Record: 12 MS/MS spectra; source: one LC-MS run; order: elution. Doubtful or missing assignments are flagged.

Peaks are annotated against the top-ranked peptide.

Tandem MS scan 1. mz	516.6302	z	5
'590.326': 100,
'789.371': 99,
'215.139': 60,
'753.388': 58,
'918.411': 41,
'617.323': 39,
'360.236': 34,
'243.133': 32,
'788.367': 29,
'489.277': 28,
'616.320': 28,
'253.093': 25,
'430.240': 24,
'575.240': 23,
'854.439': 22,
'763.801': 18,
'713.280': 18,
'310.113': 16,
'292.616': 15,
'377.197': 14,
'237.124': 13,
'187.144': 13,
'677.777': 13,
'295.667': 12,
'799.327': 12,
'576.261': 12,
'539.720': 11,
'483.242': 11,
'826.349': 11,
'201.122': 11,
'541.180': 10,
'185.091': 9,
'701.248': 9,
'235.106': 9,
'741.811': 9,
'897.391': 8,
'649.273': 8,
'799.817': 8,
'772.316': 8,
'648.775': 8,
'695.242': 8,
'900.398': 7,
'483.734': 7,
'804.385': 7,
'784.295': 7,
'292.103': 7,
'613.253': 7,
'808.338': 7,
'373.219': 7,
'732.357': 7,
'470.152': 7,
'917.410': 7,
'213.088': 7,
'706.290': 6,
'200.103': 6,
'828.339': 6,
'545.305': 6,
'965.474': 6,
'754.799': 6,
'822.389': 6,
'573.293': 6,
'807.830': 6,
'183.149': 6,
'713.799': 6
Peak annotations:
- 360.236: y2 +K[Carbamidomethyl]R
- 489.277: y3 +E
- 590.326: y4 +T
- 295.667: y4²⁺
- 753.388: y5 +Y
- 377.197: y5²⁺
- 854.439: y6 +T
- 541.180: b5
- 784.295: b8 +ATA
- 897.391: b9 +I
- 575.240: b11²⁺ +HD
- 648.775: b12²⁺ +F
- 741.811: b14²⁺ +EG
- 799.327: b15²⁺ +D
- 573.293: y4-NH3
- 965.474: y7-NH3
- 483.242: y7-NH3²⁺
- 310.113: GDH internal
- 649.273: b12²⁺ M+1
Candidates:
#1 AGDHC[Carbamidomethyl]ATAIHDFEGDQTYTEK[Carbamidomethyl]R | likely, 75%

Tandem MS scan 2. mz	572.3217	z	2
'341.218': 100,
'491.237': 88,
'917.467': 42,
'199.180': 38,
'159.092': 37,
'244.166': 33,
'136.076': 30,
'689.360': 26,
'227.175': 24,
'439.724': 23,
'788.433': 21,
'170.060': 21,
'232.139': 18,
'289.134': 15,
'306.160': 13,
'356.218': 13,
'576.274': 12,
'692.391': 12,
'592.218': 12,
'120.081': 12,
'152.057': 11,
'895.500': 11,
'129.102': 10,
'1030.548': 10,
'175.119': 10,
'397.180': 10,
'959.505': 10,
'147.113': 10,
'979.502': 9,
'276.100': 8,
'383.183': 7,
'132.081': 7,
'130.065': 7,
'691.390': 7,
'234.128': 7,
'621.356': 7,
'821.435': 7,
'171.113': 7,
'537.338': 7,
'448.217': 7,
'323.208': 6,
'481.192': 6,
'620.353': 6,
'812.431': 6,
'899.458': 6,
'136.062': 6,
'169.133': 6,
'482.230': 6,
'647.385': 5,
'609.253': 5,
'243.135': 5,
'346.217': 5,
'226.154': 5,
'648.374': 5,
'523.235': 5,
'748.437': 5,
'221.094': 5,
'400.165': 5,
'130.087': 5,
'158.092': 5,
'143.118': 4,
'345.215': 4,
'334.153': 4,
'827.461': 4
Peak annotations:
- 175.119: y1 +R
- 232.139: y2 +G
- 448.217: y4 +TN[Deamidated]
- 576.274: y5 +Q
- 689.360: y6 +L
- 788.433: y7 +V
- 917.467: y8 +E
- 1030.548: y9 +L
- 227.175: b2 +IL
- 356.218: b3 +E
- 158.092: y1-NH3
- 899.458: y8-H2O
- 199.180: a2
- 341.218: VLQ internal
Candidates:
#1 ILEVLQTN[Deamidated]GR | near certain, 98%
Share of listed intensity explained: 37%; Protein: Transcriptional regulator, AsnC/Lrp-family (Rmet_3379, Q1LHX5); Taxon: Cupriavidus metallidurans

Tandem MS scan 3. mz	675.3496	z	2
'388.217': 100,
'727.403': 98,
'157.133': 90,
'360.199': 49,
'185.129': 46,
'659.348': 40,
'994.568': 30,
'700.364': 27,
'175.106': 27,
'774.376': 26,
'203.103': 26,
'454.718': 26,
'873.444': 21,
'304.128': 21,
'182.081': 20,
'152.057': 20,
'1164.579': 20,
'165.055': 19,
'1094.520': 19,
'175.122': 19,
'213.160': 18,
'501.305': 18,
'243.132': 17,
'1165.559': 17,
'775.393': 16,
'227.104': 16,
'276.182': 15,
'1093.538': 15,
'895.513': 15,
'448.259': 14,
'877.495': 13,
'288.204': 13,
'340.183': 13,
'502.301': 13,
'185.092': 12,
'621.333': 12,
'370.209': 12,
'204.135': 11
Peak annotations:
- 175.122: y1 +R
- 360.199: y3 +GQ
- 659.348: y6 +ALD
- 774.376: y7 +D
- 873.444: y8 +V
- 1093.538: y10 +GY
- 1164.579: y11 +A
- 185.129: b2 +AL
- 157.133: a2
Candidates:
#1 ALAGYVDALDGQR isolated at M+1 | near certain, 99%
Share of listed intensity explained: 32%; Protein: D-Alanyl-D-alanine carboxypeptidase, S13 family (dacB, Q1LR32); Taxon: Cupriavidus metallidurans

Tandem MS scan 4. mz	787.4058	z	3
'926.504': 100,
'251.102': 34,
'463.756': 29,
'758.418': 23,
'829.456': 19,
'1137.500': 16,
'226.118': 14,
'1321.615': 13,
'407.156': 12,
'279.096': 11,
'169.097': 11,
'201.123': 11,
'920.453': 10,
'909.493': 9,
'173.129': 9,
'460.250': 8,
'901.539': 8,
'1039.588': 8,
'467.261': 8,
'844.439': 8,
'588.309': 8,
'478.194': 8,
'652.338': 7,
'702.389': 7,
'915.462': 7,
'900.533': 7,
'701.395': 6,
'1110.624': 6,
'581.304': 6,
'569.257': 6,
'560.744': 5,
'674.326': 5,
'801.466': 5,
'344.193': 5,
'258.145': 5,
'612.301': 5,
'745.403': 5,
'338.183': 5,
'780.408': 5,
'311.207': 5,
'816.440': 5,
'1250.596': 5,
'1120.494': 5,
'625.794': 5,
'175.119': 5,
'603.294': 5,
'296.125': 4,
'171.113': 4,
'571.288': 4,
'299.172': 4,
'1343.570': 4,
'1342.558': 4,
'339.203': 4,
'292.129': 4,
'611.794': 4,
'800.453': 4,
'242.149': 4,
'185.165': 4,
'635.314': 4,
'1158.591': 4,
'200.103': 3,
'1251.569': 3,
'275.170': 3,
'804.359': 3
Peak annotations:
- 275.170: y2 +QK
- 460.250: y4 +NA
- 588.309: y5 +Q
- 701.395: y6 +L
- 758.418: y7 +G
- 829.456: y8 +A
- 926.504: y9 +P
- 463.756: y9²⁺
- 1039.588: y10 +L
- 1110.624: y11 +A
- 279.096: b2 +DY
- 407.156: b3 +Q
- 478.194: b4 +A
- 920.453: b8
- 1137.500: b10 +C[Carbamidomethyl]G
- 569.257: b10²⁺
- 1250.596: b11 +I
- 625.794: b11²⁺
- 1321.615: b12 +A
- 258.145: y2-NH3
- 571.288: y5-NH3
- 804.359: b7-NH3
- 560.744: b10-NH3²⁺
- 251.102: a2
- 169.097: PA internal
- 171.113: GI internal
- 200.103: QA internal
- 226.118: PAG internal
- 242.149: LQ internal
- 292.129: YQ internal
- 299.172: GLQ internal
- 339.203: LPAG internal
- 344.193: TGK[Carbamidomethyl] internal
- 467.261: PAGLQ internal
- 581.304: PAGLQN internal
Candidates:
#1 DYQATGK[Carbamidomethyl]VC[Carbamidomethyl]GIALPAGLQNAQK | likely, 70%

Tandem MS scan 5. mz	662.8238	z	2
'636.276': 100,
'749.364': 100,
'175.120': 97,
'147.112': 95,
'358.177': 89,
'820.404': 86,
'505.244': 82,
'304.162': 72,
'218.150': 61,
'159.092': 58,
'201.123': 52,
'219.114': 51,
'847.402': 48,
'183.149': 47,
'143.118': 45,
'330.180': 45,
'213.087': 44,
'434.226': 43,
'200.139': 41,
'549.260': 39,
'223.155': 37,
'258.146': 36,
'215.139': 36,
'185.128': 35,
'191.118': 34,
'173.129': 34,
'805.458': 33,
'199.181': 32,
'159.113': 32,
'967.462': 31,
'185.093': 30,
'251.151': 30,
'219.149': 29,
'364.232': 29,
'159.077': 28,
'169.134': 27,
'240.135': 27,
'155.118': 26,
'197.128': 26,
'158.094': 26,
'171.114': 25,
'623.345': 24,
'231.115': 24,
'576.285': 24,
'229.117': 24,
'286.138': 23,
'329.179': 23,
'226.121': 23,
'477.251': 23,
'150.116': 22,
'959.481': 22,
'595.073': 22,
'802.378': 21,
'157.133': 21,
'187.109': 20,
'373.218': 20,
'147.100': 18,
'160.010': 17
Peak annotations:
- 147.112: y1 +K
- 218.150: y2 +A
- 434.226: y4 +SE
- 549.260: y5 +D
- 636.276: y6 +S
- 749.364: y7 +L
- 820.404: y8 +A
- 967.462: y9 +F
- 358.177: b3 +[Glu->pyro-Glu]-EFV
- 505.244: b4 +F
- 576.285: b5 +A
- 200.139: y2-H2O
- 201.123: y2-NH3
- 329.179: y3-H2O
- 231.115: a2
- 330.180: a3
- 477.251: a4
Candidates:
#1 [Glu->pyro-Glu]-EFVFALSDSEAK | likely, 75%

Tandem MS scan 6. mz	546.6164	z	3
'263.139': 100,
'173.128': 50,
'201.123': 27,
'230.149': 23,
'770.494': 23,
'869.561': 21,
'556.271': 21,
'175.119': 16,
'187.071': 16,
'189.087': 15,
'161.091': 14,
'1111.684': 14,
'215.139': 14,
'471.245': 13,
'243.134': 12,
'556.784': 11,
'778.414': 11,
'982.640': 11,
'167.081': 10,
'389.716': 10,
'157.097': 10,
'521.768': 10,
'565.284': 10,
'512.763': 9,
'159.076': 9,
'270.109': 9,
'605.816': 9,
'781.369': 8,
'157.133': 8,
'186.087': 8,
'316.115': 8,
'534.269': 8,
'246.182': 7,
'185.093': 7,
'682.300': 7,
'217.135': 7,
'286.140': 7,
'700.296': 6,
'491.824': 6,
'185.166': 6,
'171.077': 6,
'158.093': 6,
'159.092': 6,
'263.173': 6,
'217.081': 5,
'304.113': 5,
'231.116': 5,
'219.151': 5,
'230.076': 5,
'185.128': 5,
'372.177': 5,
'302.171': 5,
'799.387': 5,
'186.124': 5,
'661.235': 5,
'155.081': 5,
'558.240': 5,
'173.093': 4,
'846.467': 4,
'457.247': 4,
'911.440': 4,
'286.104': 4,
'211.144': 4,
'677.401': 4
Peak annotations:
- 263.139: y2 +PF
- 201.123: b2 +SI
- 302.171: b3 +T
- 778.414: b8
- 389.716: b8²⁺
- 471.245: b9²⁺ +Y
- 521.768: b10²⁺ +T
- 565.284: b11²⁺ +S
- 512.763: b10-H2O²⁺
- 605.816: b12-H2O²⁺
- 173.128: a2
Candidates:
#1 SITKPGGHYTSVFPF | near certain, 99%
Share of listed intensity explained: 36%; Protein: UDP-3-O-acylglucosamine N-acyltransferase (lpxD, Q1LNE8); Taxon: Cupriavidus metallidurans

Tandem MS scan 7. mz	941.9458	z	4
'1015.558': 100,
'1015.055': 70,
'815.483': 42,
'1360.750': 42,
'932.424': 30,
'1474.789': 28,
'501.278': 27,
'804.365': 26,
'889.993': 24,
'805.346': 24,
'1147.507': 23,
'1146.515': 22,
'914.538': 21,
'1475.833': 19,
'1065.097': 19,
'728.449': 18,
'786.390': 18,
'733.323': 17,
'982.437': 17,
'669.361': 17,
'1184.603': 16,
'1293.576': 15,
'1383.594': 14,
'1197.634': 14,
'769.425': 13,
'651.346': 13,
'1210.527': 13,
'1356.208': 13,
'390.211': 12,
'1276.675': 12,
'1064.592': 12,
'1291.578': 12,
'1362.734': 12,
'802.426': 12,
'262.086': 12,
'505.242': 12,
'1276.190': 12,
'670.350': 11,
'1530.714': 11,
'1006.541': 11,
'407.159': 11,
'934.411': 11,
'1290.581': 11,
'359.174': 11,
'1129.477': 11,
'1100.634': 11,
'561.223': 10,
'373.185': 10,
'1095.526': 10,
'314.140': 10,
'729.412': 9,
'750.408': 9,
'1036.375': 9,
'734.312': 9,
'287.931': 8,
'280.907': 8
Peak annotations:
- 728.449: y7
- 815.483: y8 +S
- 914.538: y9 +V
- 1100.634: y11 +SV
- 1360.750: y13 +PY
- 1474.789: y14 +N
- 1015.055: y19²⁺
- 1064.592: y20²⁺ +V
- 407.159: b3 +DQY
- 1006.541: y19-NH3²⁺
- 1036.375: b9-H2O
- 1015.558: y19²⁺ M+1
- 1065.097: y20²⁺ M+1
Candidates:
#1 DQYGDSC[Carbamidomethyl]EVC[Carbamidomethyl]GTTYVPTDLKNPYSVVSGATPVRK isolated at M+1 | very likely, 90%
Share of listed intensity explained: 39%; Protein: Methionine--tRNA ligase (metG, Q1LJN4); Taxon: Cupriavidus metallidurans

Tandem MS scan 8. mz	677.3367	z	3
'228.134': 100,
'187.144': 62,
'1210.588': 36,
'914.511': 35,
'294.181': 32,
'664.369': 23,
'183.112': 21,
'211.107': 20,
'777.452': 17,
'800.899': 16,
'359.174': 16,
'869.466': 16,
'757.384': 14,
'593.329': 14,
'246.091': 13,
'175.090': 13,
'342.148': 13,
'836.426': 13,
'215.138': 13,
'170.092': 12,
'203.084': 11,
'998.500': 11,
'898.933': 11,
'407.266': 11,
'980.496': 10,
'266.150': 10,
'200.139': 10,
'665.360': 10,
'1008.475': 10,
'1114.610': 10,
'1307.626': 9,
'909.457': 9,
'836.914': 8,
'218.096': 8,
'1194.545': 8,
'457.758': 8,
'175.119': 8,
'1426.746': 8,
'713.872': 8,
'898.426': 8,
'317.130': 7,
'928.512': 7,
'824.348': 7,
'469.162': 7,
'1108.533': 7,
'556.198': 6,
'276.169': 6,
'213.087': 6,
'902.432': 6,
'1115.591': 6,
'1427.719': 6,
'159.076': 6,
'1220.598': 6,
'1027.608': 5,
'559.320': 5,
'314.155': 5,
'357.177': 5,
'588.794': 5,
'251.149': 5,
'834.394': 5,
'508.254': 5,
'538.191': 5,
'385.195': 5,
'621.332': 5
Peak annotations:
- 294.181: y2 +FK
- 407.266: y3 +L
- 593.329: y5 +GE
- 664.369: y6 +A
- 777.452: y7 +L
- 914.511: y8 +H
- 457.758: y8²⁺
- 1027.608: y9 +I
- 1114.610: y10 +S
- 1426.746: y14
- 713.872: y14²⁺
- 757.384: y15²⁺ +S
- 800.899: y16²⁺ +S
- 836.426: y17²⁺ +A
- 228.134: b2 +LN
- 359.174: b3 +M
- 276.169: y2-H2O
- 211.107: b2-NH3
- 342.148: b3-NH3
- 200.139: a2
- 159.076: AS internal
- 175.090: MA-CO internal
- 203.084: MA internal
- 218.096: NM-CO internal
- 246.091: NM internal
- 251.149: IH internal
- 317.130: NMA internal
Candidates:
#1 LNMASSGN[Ammonia-loss]GTSIHLAGELFK | likely, 70%

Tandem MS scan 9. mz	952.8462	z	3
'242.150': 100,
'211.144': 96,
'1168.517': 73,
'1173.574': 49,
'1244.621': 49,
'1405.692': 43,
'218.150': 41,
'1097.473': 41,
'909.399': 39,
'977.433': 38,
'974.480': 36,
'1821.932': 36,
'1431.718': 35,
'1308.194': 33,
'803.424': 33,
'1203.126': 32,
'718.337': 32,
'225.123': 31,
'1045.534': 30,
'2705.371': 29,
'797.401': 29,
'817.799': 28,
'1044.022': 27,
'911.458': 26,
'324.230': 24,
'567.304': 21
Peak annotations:
- 218.150: y2 +AK
- 803.424: y8
- 974.480: y10 +GN
- 1045.534: y11 +A
- 1173.574: y13 +GA
- 1244.621: y14 +A
- 797.401: y16²⁺ +YK[Carboxymethyl]
- 1821.932: y18 +LD
- 911.458: y18²⁺
- 1203.126: y24²⁺
- 1308.194: y26²⁺ +PI
- 242.150: b2 +LQ
- 225.123: b2-NH3
- 211.144: PI internal
- 324.230: PIL internal
Candidates:
#1 LQPILGQSVVLDYK[Carboxymethyl]AGAAGNIGSDNVAK | toss-up, 40%

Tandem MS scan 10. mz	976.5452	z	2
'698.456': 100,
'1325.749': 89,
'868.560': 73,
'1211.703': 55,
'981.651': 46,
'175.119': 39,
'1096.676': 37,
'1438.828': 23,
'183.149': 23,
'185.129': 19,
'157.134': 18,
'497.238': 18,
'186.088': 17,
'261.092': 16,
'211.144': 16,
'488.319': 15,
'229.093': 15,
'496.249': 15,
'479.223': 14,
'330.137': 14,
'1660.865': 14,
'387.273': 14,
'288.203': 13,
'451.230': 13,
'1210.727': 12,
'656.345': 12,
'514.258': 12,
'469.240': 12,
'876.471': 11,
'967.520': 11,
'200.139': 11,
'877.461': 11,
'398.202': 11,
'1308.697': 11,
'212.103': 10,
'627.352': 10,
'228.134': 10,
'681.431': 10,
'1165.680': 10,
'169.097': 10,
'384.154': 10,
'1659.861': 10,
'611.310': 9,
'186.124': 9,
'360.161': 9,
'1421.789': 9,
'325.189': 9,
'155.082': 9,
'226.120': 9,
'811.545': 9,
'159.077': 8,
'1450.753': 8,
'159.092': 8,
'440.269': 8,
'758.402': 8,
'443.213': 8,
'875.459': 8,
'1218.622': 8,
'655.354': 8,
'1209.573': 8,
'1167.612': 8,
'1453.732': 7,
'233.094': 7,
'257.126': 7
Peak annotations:
- 175.119: y1 +R
- 288.203: y2 +L
- 387.273: y3 +V
- 488.319: y4 +T
- 698.456: y6 +PL
- 811.545: y7 +L
- 868.560: y8 +G
- 981.651: y9 +I
- 1096.676: y10 +D
- 1211.703: y11 +N[Deamidated]
- 1325.749: y12 +N
- 1438.828: y13 +L
- 185.129: b2 +LA
- 514.258: b6
- 627.352: b7 +L
- 681.431: y6-NH3
- 1421.789: y13-NH3
- 325.189: b4-H2O
- 496.249: b6-H2O
- 497.238: b6-NH3
- 157.134: a2
- 159.077: TG internal
- 183.149: LP-CO internal
- 200.139: NL-CO internal
- 211.144: LP internal
- 228.134: NL internal
- 229.093: GGN internal
Candidates:
#1 LATGGNLNN[Deamidated]DIGLPLTVLR | very likely, 90%
#2 LATGGNLN[Deamidated]NDIGLPLTVLR | long shot, 5%
The doubt is over which residue is modified.
Share of listed intensity explained: 66%; Protein: UDP-N-acetylmuramoyl-tripeptide--D-alanyl-D-alanine ligase (murF, Q1LIM2); Taxon: Cupriavidus metallidurans

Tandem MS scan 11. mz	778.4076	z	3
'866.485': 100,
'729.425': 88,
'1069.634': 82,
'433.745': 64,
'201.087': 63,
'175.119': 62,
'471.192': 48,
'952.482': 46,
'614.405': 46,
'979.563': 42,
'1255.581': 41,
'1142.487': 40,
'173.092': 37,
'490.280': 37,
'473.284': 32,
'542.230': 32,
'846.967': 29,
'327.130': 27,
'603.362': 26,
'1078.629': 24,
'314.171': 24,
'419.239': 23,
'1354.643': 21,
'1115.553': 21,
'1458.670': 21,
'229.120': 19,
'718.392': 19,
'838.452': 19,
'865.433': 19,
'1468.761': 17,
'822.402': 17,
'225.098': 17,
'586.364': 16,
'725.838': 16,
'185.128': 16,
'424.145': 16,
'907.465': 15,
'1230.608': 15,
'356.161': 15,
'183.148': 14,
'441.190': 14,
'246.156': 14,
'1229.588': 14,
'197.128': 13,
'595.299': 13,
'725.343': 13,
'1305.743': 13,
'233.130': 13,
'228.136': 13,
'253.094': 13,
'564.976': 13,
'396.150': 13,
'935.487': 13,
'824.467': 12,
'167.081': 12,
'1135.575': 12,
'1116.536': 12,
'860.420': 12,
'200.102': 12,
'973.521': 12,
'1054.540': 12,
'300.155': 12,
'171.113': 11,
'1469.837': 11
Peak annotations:
- 175.119: y1 +R
- 614.405: y5
- 729.425: y6 +D
- 866.485: y7 +H
- 433.745: y7²⁺
- 979.563: y8 +L
- 490.280: y8²⁺
- 1078.629: y9 +V
- 1305.743: y12 +GGI
- 846.967: y15²⁺ +HSY
- 356.161: b3 +[Glu->pyro-Glu]-EMI
- 471.192: b4 +D
- 542.230: b5 +A
- 1142.487: b11
- 1255.581: b12 +I
- 1354.643: b13 +V
- 860.420: b16²⁺ +LHD
- 838.452: y15-NH3²⁺
- 171.113: AV internal
- 225.098: HS internal
- 228.136: IN internal
- 229.120: ID internal
- 253.094: HD internal
- 300.155: IDA internal
Candidates:
#1 [Glu->pyro-Glu]-EMIDAVHSYGGIVLHDVINIR | likely, 70%

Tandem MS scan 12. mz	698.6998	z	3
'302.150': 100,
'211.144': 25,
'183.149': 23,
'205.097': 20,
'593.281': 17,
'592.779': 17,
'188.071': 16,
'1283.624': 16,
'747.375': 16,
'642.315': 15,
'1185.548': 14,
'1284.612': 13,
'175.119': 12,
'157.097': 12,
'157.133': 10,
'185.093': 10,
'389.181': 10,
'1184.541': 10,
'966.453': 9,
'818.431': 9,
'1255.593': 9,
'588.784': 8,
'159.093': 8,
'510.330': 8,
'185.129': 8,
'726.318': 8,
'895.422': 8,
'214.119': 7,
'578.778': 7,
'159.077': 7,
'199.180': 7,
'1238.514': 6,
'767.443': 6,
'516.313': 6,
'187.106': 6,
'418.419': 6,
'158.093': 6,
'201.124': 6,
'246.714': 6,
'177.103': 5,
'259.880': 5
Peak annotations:
- 302.150: y2 +PW
- 389.181: y3 +S
- 205.097: b2 +FG
- 747.375: b8
- 1184.541: b11 +HYH
- 592.779: b11²⁺
- 1283.624: b12 +V
- 642.315: b12²⁺
- 177.103: a2
- 157.097: SP-CO internal
- 157.133: IA-CO internal
- 183.149: PL-CO internal
- 185.093: SP internal
- 185.129: IA internal
- 211.144: PL internal
- 510.330: PLLVS internal
- 159.093: Imm-W
- 593.281: b11²⁺ M+1
Candidates:
#1 FGIADTAAHYHVPLLVSPW | very likely, 90%
Share of listed intensity explained: 64%; Protein: 5-hydroxyisourate hydrolase (Rmet_0885, Q1LQ05); Taxon: Cupriavidus metallidurans

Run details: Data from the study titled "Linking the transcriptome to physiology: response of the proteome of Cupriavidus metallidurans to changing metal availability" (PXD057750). Sample origin: Cupriavidus metallidurans CH34. Cupriavidus metallidurans CH34 and its plasmid-free derivative AE104 were challenged with a toxic metal mix or starved of metals with EDTA and compared with untreated controls. Label-free bottom-up proteomics measured the proteome changes after 3 hours (1.5 cell duplications), in soluble and membrane fractions. Sample conditions: medium: Tris-buffered mineral salt medium with sodium gluconate. The peptides result from digestion with trypsin. Instrument: Orbitrap Exploris 480; fragmentation: HCD.